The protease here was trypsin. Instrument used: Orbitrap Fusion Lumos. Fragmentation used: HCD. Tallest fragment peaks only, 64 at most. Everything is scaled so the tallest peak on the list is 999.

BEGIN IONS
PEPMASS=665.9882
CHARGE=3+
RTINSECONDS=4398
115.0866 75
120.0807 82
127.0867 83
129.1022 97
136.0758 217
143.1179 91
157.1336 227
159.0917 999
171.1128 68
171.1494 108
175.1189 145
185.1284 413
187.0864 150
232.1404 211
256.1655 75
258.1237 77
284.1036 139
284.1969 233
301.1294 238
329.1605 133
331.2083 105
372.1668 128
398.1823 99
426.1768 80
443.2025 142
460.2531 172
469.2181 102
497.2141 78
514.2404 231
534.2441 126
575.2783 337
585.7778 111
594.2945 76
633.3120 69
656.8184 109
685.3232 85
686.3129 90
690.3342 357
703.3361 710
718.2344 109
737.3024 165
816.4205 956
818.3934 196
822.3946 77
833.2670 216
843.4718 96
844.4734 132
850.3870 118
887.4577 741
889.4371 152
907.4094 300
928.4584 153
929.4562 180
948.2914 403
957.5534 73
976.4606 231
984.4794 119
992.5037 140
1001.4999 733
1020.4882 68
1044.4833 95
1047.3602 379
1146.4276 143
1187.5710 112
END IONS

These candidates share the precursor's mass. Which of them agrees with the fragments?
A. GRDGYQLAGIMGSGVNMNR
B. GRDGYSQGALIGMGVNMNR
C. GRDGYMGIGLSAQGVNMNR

(C)

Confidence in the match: 0.99
Annotation: 175.1189: y1, 534.2441: y4, 633.3120: y5, 690.3342: y6, 818.3934: y7, 889.4371: y8, 976.4606: y9, 329.1605: b3, 737.3024: b7, 850.3870: b8, 907.4094: b9, 1020.4882: b10, 822.3946: a8, 992.5037: a10, 136.0758: immonium Y
Apparently also in the isolation window: AAWNALQDEVGR (2+, m/z 665.33): 232.1404: y2, 331.2083: y3, 443.2025: b4, 460.2531: y4, 514.2404: b5, 575.2783: y5, 703.3361: y6, 816.4205: y7, 887.4577: y8, 1001.4999: y9, 1187.5710: y10